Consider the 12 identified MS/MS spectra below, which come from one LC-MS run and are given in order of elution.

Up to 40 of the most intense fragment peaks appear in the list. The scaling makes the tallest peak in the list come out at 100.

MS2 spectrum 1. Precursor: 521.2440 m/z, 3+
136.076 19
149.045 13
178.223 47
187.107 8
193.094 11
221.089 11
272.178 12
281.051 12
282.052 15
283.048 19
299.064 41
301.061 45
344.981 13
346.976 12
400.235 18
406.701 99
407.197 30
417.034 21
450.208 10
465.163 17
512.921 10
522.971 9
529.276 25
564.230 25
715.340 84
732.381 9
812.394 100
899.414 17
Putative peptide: VDGYEVSPGEEQPR
Certainty: probable, 90%
Close rivals: none
Mass error: +2.9 ppm | Matched intensity: 56% | Backbone bonds with an ion: 6 of 13 | Order taken from the database: V1-E5, G9-E10, Q12-R14
Identified fragments:
400.235 → y3
529.276 → y4
715.340 → y6
812.394 → y7
406.701 → y7²⁺
899.414 → y8
450.208 → y8²⁺
564.230 → b5
187.107 → a2
465.163 → internal DGYE
136.076 → Y immonium

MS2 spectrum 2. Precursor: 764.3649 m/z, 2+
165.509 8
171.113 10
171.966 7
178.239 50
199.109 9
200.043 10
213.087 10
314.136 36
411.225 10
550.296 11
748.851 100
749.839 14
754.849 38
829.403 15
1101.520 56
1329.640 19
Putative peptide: TPDIGGSATTTDYTK
Certainty: probable, 90%
Close rivals: none
Mass error: +3.4 ppm | Matched intensity: 38% | Backbone bonds with an ion: 5 of 14 | Protein: Uncharacterized protein (I4F81_003618, A0ACC3BSN9) | Order taken from the database: T1-P2, G5-A8, T9-D12, Y13-K15
Identified fragments:
411.225 → y3
829.403 → y7
1101.520 → y11
1329.640 → y13
199.109 → b2
314.136 → b3
171.113 → a2

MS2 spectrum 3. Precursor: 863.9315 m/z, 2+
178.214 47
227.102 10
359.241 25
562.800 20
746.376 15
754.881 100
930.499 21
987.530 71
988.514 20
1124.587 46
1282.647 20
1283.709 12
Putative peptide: FAPESAHGANTGLDIAR
Certainty: probable, 90%
Close rivals: none
Mass error: +2.9 ppm | Matched intensity: 80% | Backbone bonds with an ion: 6 of 16 | Protein: Cytosolic ascorbate peroxidase (APX, B3VT95) | Order taken from the database: F1-A2, P3-E4, S5-A6, A9-D14, I15-R17
Identified fragments:
359.241 → y3
930.499 → y9
987.530 → y10
1124.587 → y11
562.800 → y11²⁺
1282.647 → y13
754.881 → y15²⁺
746.376 → y15-NH3²⁺
227.102 → internal PE

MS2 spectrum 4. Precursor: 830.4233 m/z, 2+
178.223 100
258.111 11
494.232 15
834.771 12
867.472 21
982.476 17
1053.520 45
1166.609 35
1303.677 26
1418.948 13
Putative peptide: EQVHLADTSEYIVR
Certainty: probable, 90%
Close rivals: none
Mass error: +3.4 ppm | Matched intensity: 58% | Backbone bonds with an ion: 6 of 13 | Protein: Uncharacterized protein (I4F81_011579, A0ACC3CH62) | Order taken from the database: E1-Q2, T8-R14
Identified fragments:
867.472 → y7
982.476 → y8
1053.520 → y9
1166.609 → y10
1303.677 → y11
258.111 → b2
494.232 → b4

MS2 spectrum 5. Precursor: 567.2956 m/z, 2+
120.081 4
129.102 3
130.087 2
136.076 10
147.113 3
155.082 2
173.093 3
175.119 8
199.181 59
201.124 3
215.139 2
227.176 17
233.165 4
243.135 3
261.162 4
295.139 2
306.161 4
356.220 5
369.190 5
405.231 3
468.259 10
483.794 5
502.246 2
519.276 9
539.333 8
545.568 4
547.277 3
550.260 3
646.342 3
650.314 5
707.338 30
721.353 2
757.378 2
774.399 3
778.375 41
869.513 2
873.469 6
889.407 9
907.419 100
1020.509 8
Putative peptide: LIEAGMNVMR
Certainty: confident, 99%
Close rivals: none
Mass error: +3.0 ppm | Matched intensity: 76% | Backbone bonds with an ion: 9 of 9 | Protein: Uncharacterized protein (I4F81_012097, A0ACC3CHH7) | Order taken from the database: none
Identified fragments:
175.119 → y1
306.161 → y2
405.231 → y3
519.276 → y4
650.314 → y5
707.338 → y6
778.375 → y7
907.419 → y8
1020.509 → y9
227.176 → b2
356.220 → b3
502.246 → y4-NH3
889.407 → y8-H2O
199.181 → a2
215.139 → internal IE-CO
243.135 → internal IE

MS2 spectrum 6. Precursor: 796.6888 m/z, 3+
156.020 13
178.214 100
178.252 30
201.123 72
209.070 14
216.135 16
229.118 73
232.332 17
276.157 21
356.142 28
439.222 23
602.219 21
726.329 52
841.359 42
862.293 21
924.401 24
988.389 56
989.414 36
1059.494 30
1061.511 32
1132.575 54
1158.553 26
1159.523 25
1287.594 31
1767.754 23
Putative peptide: VELSKPEEMDELM[+15.9949]DSEAYEK
Certainty: probable, 90%
Close rivals: none
Mass error: +2.1 ppm | Matched intensity: 49% | Backbone bonds with an ion: 8 of 19 | Protein: Uncharacterized protein (I4F81_004963, A0ACC3BXF7) | Order taken from the database: V1-E2, L3-D10, S15-A17, E19-K20
Identified fragments:
276.157 → y2
439.222 → y3
726.329 → y6
841.359 → y7
988.389 → y8
229.118 → b2
1158.553 → b10
1287.594 → b11
924.401 → y8-CH4SO
201.123 → a2
216.135 → internal SK

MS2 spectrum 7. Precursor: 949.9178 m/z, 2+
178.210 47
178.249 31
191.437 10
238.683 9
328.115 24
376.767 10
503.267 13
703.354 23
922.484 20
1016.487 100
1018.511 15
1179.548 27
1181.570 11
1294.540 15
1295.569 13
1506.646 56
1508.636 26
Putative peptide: AGYTPDDYPTDAEWAAR
Certainty: probable, 90%
Close rivals: none
Mass error: +4.8 ppm | Matched intensity: 54% | Backbone bonds with an ion: 5 of 16 | Protein: Uncharacterized protein (I4F81_001145, A0ACC3BKQ0) | Order taken from the database: A1-T4, P5-D7, P9-D11, A12-E13, W14-R17
Identified fragments:
503.267 → y4
703.354 → y6
1016.487 → y9
1179.548 → y10
1506.646 → y13
328.115 → internal PDD

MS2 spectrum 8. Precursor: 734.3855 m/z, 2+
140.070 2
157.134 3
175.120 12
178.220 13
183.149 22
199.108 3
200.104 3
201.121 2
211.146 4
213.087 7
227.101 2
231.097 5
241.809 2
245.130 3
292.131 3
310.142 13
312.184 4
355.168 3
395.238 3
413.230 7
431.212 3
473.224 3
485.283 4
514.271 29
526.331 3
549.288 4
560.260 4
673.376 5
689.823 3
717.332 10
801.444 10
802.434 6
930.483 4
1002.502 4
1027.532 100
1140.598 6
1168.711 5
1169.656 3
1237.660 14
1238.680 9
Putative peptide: ETPIPEQFLTHR
Certainty: confident, 99%
Close rivals: none
Mass error: +3.2 ppm | Matched intensity: 70% | Backbone bonds with an ion: 8 of 11 | Protein: Uncharacterized protein (I4F81_000051, A0ACC3BIS4) | Order taken from the database: E1-T2, F8-L9, T10-H11
Identified fragments:
175.120 → y1
413.230 → y3
673.376 → y5
801.444 → y6
930.483 → y7
1027.532 → y8
514.271 → y8²⁺
1140.598 → y9
1237.660 → y10
231.097 → b2
213.087 → b2-H2O
310.142 → b3-H2O
183.149 → internal PI-CO
199.108 → internal TP
211.146 → internal PI
227.101 → internal PE

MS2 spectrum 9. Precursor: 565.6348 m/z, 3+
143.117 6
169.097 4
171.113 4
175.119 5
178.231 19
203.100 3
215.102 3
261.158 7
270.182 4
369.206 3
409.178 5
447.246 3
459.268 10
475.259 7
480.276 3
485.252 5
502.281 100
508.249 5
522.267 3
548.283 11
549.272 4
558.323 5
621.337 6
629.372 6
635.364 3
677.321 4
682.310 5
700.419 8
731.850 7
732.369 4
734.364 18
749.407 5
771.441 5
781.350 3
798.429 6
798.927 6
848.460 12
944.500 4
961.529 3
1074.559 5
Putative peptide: VDGVHLINLGETWNK
Certainty: confident, 99%
Close rivals: none
Mass error: +2.2 ppm | Matched intensity: 19% | Backbone bonds with an ion: 9 of 14 | Protein: Uncharacterized protein (I4F81_003867, A0ACC3BUK1) | Order taken from the database: V1-D2, V4-H5, I7-N8, T12-W13, N14-K15
Identified fragments:
261.158 → y2
548.283 → y4
677.321 → y5
1074.559 → y9
475.259 → y12³⁺
215.102 → b2
508.249 → b5
621.337 → b6
848.460 → b8
961.529 → b9

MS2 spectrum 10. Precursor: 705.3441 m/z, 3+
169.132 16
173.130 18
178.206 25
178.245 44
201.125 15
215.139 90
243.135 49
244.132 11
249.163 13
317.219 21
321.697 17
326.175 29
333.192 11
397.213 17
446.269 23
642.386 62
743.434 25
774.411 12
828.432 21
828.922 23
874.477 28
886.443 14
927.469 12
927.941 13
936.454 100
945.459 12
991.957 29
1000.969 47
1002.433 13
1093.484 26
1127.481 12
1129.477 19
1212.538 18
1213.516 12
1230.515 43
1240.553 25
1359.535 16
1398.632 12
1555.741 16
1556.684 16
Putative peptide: IETDTDRDFFMTPVEAVK
Certainty: probable, 90%
Close rivals: none
Mass error: +3.2 ppm | Matched intensity: 59% | Backbone bonds with an ion: 8 of 17 | Protein: Uncharacterized protein (I4F81_007564, A0ACC3C4E2) | Order taken from the database: T3-F9, P13-V14, A16-K18
Identified fragments:
317.219 → y3
446.269 → y4
642.386 → y6
321.697 → y6²⁺
743.434 → y7
874.477 → y8
936.454 → y16²⁺
1000.969 → y17²⁺
243.135 → b2
1093.484 → b9
1240.553 → b10
927.941 → y16-NH3²⁺
991.957 → y17-H2O²⁺
326.175 → b3-H2O
215.139 → a2
397.213 → internal PVEA

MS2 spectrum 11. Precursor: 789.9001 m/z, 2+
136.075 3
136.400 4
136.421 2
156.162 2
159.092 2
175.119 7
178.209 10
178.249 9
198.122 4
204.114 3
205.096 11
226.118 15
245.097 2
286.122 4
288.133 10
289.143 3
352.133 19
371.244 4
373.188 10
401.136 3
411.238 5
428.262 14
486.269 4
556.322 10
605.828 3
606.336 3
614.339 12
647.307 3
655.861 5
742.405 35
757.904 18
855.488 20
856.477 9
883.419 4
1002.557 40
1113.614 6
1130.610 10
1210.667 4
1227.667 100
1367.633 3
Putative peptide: FGM[+15.9949]PQFIWQGPVR
Certainty: confident, 99%
Close rivals: none
Mass error: +2.7 ppm | Matched intensity: 80% | Backbone bonds with an ion: 10 of 12 | Order taken from the database: F1-G2, P11-V12
Identified fragments:
175.119 → y1
371.244 → y3
428.262 → y4
556.322 → y5
742.405 → y6
855.488 → y7
1002.557 → y8
1130.610 → y9
1227.667 → y10
614.339 → y10²⁺
205.096 → b2
352.133 → b3
411.238 → y4-NH3
605.828 → y10-NH3²⁺
288.133 → b3-CH4SO
757.904 → prec-CH4SO²⁺
198.122 → internal PQ-CO
226.118 → internal PQ
245.097 → internal M[+15.9949]P
373.188 → internal PQF
159.092 → W immonium

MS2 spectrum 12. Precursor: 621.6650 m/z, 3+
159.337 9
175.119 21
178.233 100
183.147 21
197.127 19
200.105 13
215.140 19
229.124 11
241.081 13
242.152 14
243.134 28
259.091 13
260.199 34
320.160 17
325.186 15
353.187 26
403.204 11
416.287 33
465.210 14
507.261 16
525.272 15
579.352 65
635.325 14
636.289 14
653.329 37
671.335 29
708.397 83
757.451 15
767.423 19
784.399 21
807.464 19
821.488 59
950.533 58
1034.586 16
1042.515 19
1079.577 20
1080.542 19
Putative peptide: QLQATELEELEYGVIK
Certainty: confident, 99%
Close rivals: none
Mass error: +3.1 ppm | Matched intensity: 57% | Backbone bonds with an ion: 9 of 15 | Protein: Uncharacterized protein (I4F81_001003, A0ACC3BKF2) | Order taken from the database: Q1-L2, Q3-E6, G13-V14, I15-K16
Identified fragments:
260.199 → y2
416.287 → y4
579.352 → y5
708.397 → y6
821.488 → y7
950.533 → y8
1079.577 → y9
242.152 → b2
671.335 → b6
1042.515 → b9
353.187 → b3-NH3
525.272 → b5-NH3
653.329 → b6-H2O
200.105 → internal QA
215.140 → internal EL-CO
243.134 → internal EL

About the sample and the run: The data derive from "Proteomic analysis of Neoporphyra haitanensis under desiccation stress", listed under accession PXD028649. Source organism: Pyropia haitanensis. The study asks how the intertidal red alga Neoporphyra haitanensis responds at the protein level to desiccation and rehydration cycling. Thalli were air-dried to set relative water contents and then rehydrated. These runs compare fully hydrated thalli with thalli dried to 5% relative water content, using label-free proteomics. Recorded for this sample: material: thalli; treatment: hydrated (control). Digestion protease: trypsin. Measured on Orbitrap Fusion Lumos (HCD).